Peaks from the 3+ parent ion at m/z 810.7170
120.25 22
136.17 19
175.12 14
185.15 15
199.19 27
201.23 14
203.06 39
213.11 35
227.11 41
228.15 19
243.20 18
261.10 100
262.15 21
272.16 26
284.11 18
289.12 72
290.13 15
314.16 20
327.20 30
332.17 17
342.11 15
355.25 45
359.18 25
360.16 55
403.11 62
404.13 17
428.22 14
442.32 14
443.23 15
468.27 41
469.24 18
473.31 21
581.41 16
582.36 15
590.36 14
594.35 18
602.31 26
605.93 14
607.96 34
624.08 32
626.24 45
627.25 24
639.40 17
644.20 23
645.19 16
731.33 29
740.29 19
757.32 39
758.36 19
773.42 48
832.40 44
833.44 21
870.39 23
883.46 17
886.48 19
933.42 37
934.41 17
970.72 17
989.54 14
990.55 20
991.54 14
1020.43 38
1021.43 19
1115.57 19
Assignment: (+26)-DFNPSGIILSGGPESTTEENSPR (85%)
Modified residues: an acetaldehyde adduct on the N-terminus
Calculated mass: 2429.1347 Da
Precursor mass error: -2.3 ppm
Intensity explained: 46%
Cleavages seen: 15 of 22
Precursor neutral mass: 2429.129 Da
Order not shown by the fragments: D1-F2, P4-G6, L9-G12, P13-E14
Fragment ions:
* 261.10 = a2
* 289.12 = b2
* 403.11 = b3
* 626.24 = b6-H2O
* 832.40 = y7
* 757.32 = b7
* 1020.43 = y9
* 933.42 = y8
* 624.08 = y11²⁺
* 731.33 = y6
* 602.31 = y5
* 272.16 = y2
* 359.18 = y3
* 870.39 = b8
* 644.20 = b6
* 833.44 = y7 isotope
* 473.31 = y4
* 758.36 = b7 isotope
* 740.29 = b7-NH3 or b15-H2O²⁺
* 1021.43 = y9 isotope
* 404.13 = b3 isotope
* 934.41 = y8 isotope
* 175.12 = y1

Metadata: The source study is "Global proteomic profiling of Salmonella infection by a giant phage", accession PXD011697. Cells pelleted, boiled in SDS buffer, separated on 12% SDS-PAGE, each lane cut into six slices, reduced (TCEP), alkylated (iodoacetamide), trypsin digested in gel; HPLC-ESI-MS/MS on Orbitrap Fusion Lumos. The sample: organism: Salmonella enterica serovar Typhimurium; material: cells; medium: M9CA medium with glucose. Proteolysis: trypsin. The spectra were recorded on Orbitrap Fusion Lumos. Fragment tolerance: 0.5 m/z.